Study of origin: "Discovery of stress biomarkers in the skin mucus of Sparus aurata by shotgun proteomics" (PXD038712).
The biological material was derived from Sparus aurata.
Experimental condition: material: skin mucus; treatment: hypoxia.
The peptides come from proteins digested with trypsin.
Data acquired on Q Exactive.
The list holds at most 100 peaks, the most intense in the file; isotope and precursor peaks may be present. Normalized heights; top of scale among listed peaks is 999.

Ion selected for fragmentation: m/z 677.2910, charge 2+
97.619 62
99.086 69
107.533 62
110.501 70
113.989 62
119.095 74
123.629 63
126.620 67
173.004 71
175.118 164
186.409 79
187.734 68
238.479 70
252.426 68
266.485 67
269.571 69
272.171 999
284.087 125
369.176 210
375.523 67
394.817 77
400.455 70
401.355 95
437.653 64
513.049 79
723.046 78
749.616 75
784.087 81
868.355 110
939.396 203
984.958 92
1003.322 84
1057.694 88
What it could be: {"EGDIASC[+57.0215]YADPR": "90%"}
Mods: carbamidomethylation on C7; Elemental formula: C55H84N16O22S; Bond coverage: 4 of 11; Organism: Sparus aurata; Stretches of unproven order: E1-I4, S6-D10
Fragment ions: y(1) = 175.118; y(2) = 272.171; b(3)-H2O = 284.087; y(7) = 868.355; y(8) = 939.396